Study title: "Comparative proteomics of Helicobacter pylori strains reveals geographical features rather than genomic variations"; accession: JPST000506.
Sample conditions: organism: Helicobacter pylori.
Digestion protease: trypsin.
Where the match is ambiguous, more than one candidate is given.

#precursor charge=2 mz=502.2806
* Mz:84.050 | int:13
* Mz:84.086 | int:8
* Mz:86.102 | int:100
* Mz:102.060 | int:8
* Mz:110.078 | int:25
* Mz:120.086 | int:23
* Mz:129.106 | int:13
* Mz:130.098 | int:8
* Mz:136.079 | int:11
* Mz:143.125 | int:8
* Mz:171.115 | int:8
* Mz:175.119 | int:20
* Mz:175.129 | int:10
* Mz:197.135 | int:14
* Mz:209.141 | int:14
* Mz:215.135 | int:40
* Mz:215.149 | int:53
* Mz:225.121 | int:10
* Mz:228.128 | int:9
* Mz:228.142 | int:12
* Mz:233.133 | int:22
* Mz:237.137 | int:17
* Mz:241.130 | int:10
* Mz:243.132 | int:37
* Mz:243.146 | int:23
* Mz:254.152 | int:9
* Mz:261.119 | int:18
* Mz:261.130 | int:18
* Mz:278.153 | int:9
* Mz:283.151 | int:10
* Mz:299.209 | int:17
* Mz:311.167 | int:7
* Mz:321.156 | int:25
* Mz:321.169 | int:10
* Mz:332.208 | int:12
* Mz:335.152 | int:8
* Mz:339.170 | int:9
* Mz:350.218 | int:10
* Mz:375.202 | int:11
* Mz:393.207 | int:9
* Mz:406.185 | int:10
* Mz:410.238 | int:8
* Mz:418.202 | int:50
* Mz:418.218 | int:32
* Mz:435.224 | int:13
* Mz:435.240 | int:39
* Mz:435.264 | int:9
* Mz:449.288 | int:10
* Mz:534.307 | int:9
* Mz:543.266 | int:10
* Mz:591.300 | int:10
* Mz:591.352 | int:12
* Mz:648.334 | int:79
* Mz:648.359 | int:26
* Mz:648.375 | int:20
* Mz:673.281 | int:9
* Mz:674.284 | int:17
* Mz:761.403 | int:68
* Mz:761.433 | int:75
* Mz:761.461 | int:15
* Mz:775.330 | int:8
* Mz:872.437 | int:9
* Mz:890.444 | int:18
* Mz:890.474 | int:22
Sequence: IELGGVPYR (confidence 0.99)
Modified residues: none
Formula: C46H74N12O13
Theoretical neutral mass: 1002.5498 Da
Error: -3.2 ppm
Share of listed intensity explained: 35%
Bonds covered: 6 of 8
Order taken from the database: P7-Y8
Annotation:
* Mz:84.050 | int:13 | label:?
* Mz:84.086 | int:8 | label:?
* Mz:86.102 | int:100 | label:?
* Mz:102.060 | int:8 | label:?
* Mz:110.078 | int:25 | label:?
* Mz:120.086 | int:23 | label:?
* Mz:129.106 | int:13 | label:?
* Mz:130.098 | int:8 | label:?
* Mz:136.079 | int:11 | label:?
* Mz:143.125 | int:8 | label:?
* Mz:171.115 | int:8 | label:?
* Mz:175.119 | int:20 | label:y1+
* Mz:175.129 | int:10 | label:?
* Mz:197.135 | int:14 | label:?
* Mz:209.141 | int:14 | label:?
* Mz:215.135 | int:40 | label:a2+
* Mz:215.149 | int:53 | label:?
* Mz:225.121 | int:10 | label:b2-H2O+
* Mz:228.128 | int:9 | label:?
* Mz:228.142 | int:12 | label:?
* Mz:233.133 | int:22 | label:?
* Mz:237.137 | int:17 | label:?
* Mz:241.130 | int:10 | label:?
* Mz:243.132 | int:37 | label:b2+
* Mz:243.146 | int:23 | label:?
* Mz:254.152 | int:9 | label:internal-GVP
* Mz:261.119 | int:18 | label:?
* Mz:261.130 | int:18 | label:?
* Mz:278.153 | int:9 | label:?
* Mz:283.151 | int:10 | label:?
* Mz:299.209 | int:17 | label:?
* Mz:311.167 | int:7 | label:internal-GGVP
* Mz:321.156 | int:25 | label:y2-NH3+
* Mz:321.169 | int:10 | label:?
* Mz:332.208 | int:12 | label:?
* Mz:335.152 | int:8 | label:?
* Mz:339.170 | int:9 | label:?
* Mz:350.218 | int:10 | label:?
* Mz:375.202 | int:11 | label:?
* Mz:393.207 | int:9 | label:?
* Mz:406.185 | int:10 | label:?
* Mz:410.238 | int:8 | label:?
* Mz:418.202 | int:50 | label:y3-NH3+
* Mz:418.218 | int:32 | label:?
* Mz:435.224 | int:13 | label:?
* Mz:435.240 | int:39 | label:y3+
* Mz:435.264 | int:9 | label:?
* Mz:449.288 | int:10 | label:?
* Mz:534.307 | int:9 | label:y4+
* Mz:543.266 | int:10 | label:?
* Mz:591.300 | int:10 | label:?
* Mz:591.352 | int:12 | label:?
* Mz:648.334 | int:79 | label:y6+
* Mz:648.359 | int:26 | label:?
* Mz:648.375 | int:20 | label:b7-H2O+
* Mz:673.281 | int:9 | label:?
* Mz:674.284 | int:17 | label:?
* Mz:761.403 | int:68 | label:?
* Mz:761.433 | int:75 | label:y7+
* Mz:761.461 | int:15 | label:?
* Mz:775.330 | int:8 | label:?
* Mz:872.437 | int:9 | label:y8-H2O+
* Mz:890.444 | int:18 | label:?
* Mz:890.474 | int:22 | label:y8+